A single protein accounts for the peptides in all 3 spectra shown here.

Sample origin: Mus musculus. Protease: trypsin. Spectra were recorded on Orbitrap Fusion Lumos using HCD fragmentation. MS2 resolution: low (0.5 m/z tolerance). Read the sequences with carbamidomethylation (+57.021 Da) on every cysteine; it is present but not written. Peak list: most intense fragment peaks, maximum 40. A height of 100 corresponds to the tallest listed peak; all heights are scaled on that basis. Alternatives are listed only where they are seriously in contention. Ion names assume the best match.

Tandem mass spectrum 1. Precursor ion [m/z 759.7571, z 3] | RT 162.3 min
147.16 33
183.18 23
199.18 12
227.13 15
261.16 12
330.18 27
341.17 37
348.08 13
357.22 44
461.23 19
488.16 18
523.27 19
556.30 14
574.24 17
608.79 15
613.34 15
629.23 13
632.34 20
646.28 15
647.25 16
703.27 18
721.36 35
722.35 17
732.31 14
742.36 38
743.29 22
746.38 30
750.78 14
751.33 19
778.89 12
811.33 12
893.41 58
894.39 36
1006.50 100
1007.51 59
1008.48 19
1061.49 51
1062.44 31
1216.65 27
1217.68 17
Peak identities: 1006.50: y(8), 1007.51: y(8) M+1, 893.41: y(7), 1061.49: b(9), 357.22: y(3), 894.39: y(7) M+1, 721.36: b(6), 147.16: y(1), 1062.44: b(9) M+1, 746.38: y(6), 330.18: b(3)-H2O, 1216.65: y(10), 632.34: y(5), 461.23: b(4), 703.27: b(6)-H2O, 1217.68: y(10) M+1, 574.24: b(5), 722.35: b(6) M+1, 608.79: y(10)++, 556.30: b(5)-H2O, 348.08: b(3), 778.89: y(13)++
Interpretation: FSLILM[Oxidation]PENPILFNFQPLK
Confidence in the match: 90%

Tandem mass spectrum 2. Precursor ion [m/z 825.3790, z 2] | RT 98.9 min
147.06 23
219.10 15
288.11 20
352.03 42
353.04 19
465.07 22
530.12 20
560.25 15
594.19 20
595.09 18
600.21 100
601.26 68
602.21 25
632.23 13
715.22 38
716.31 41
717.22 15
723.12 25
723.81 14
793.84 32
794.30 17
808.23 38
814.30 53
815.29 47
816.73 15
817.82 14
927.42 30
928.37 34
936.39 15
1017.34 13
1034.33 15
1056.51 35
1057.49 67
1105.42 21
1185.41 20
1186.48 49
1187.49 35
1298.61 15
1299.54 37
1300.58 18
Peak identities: 600.21: y(5), 814.30: y(7), 352.03: b(3), 715.22: y(6), 1056.51: y(9), 927.42: y(8), 723.12: b(6), 465.07: b(4), 1185.41: y(10), 594.19: b(5), 1298.61: y(11), 723.81: y(12)++
Interpretation: M[Oxidation]GM[Oxidation]LEEIVDPEAQR
Confidence in the match: 99%

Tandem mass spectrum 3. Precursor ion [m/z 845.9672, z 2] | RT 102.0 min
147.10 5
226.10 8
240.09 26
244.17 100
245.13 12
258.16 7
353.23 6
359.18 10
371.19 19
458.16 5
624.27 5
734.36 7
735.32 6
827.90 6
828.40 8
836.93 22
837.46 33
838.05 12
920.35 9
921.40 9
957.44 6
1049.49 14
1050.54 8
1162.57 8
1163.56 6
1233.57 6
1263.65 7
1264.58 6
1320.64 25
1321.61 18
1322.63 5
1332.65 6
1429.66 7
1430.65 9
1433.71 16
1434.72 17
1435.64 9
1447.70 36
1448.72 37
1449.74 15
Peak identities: 244.17: y(2), 1448.72: b(13) M+1, 1447.70: b(13), 240.09: b(2)-H2O, 1320.64: y(12), 836.93: parent-H2O++, 371.19: b(3), 1321.61: y(12) M+1, 1434.72: y(13) M+1, 1433.71: y(13), 1049.49: y(9), 359.18: y(3), 920.35: y(8), 1430.65: b(13)-NH3, 226.10: y(2)-H2O, 1162.57: y(10), 1050.54: y(9) M+1, 1429.66: b(13)-H2O, 734.36: y(6), 1263.65: y(11), 258.16: b(2), 1264.58: y(11) M+1, 1163.56: y(10) M+1, 1332.65: b(12), 353.23: b(3)-H2O, 1233.57: b(11), 957.44: b(9), 147.10: y(1), 624.27: b(6)-H2O, 458.16: y(4)
Interpretation: EKLGTLESVYIVDPK
Confidence in the match: 99%

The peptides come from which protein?
Cholesterol side-chain cleavage enzyme, mitochondrial (Cyp11a1, Q9QZ82).

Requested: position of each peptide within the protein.
EKLGTLESVYIVDPK (88-102), MGMLEEIVDPEAQR (216-229), FSLILMPENPILFNFQPLK (493-511).

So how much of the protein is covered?
They account for 48 of the protein's 526 residues (9%).